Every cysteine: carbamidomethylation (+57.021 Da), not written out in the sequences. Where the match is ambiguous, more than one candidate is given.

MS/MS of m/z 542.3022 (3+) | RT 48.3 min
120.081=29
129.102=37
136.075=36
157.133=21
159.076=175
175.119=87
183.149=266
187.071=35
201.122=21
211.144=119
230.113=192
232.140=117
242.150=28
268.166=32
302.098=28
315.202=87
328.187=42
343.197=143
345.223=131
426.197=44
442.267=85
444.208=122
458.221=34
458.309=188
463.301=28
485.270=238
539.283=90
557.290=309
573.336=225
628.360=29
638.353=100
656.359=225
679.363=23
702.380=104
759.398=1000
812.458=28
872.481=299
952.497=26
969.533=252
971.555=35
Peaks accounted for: y1 at 175.12, y2 at 232.14, y3 at 345.22, y4 at 458.31, y5 at 573.34, y6 at 702.38, y7 at 759.40, y8 at 872.48, y9 at 969.53, y9++ at 485.27, b2 at 159.08, b3 at 230.11, b4 at 343.20, b5 at 442.27, b6 at 557.29, b7 at 656.36, b6-H2O at 539.28, b7-H2O at 638.35, a4 at 315.20, PI-CO internal at 183.15, GE internal at 187.07, PI internal at 211.14, GAI internal at 242.15, PIG internal at 268.17, GED internal at 302.10, IVD internal at 328.19
Peptide candidates:
  TGAIVDVPIGEDLLGR (firm)
Modified residues: none
Monoisotopic mass: 1623.8832 Da
Error: +1.0 ppm
Explained intensity: 90%
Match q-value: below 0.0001
Protein match: ATP synthase subunit alpha (NEZAVI_LOCUS3566, A0A9P0H3J9)
Protein positions: 131-146
Species: Nezara viridula
Neutral mass: 1623.885 Da
Stretches of unproven order: T1-G2

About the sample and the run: Origin (species): Nezara viridula. Digestion enzyme: trypsin. Measured on Q Exactive Plus.